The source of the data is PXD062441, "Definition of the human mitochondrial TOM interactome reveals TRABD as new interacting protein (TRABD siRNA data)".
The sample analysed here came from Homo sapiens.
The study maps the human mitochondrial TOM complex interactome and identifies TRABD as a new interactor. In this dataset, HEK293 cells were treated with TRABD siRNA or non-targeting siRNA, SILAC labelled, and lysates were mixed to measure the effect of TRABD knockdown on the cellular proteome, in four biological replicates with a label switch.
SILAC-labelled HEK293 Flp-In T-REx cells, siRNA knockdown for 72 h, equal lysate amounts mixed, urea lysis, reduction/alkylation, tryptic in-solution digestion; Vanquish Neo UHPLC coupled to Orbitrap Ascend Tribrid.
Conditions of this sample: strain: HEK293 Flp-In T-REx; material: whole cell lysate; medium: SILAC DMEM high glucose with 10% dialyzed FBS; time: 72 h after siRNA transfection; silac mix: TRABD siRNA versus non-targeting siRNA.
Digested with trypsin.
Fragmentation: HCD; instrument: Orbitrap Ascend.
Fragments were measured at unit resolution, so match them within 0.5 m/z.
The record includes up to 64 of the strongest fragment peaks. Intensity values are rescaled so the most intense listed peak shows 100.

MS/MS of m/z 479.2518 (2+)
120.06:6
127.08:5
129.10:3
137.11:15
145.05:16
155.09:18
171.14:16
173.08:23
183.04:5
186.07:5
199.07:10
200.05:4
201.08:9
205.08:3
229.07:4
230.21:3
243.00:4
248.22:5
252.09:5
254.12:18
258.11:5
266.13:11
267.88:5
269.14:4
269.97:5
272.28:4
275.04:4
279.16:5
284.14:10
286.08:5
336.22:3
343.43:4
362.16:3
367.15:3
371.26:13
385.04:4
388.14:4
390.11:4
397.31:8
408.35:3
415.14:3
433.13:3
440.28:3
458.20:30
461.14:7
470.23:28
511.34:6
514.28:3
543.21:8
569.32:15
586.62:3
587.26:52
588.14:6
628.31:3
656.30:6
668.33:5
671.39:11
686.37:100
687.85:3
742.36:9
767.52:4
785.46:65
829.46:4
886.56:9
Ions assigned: y2 (284.14); y4 (458.20); y5 (587.26); y6 (686.37); y7 (785.46); y8 (886.56); b2 (173.08); b3 (272.28); y1-H2O (137.11); y2-H2O (266.13); y4-H2O (440.28); y6-H2O (668.33); b3-H2O (254.12); b6-H2O (569.32); b7-H2O (656.30); a2 (145.05); y1 or b2-H2O (155.09); b4 or y3 (371.26); prec-H2O 2+ (470.23); y5 M+1 (588.14)
Best match: ATVVESSEK(+8) (99%)
Modified residues: a heavy SILAC label on K9 | Chemical formula: C33[13C]6H68N8[15N]2O17 | Precursor error: -1.6 ppm | Explained intensity: 67% | Bond coverage: 6 of 8 | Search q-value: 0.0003 | Source protein: 14-3-3 protein gamma (YWHAG, P61981) | Protein positions: 144-152 | Order taken from the database: E8-K9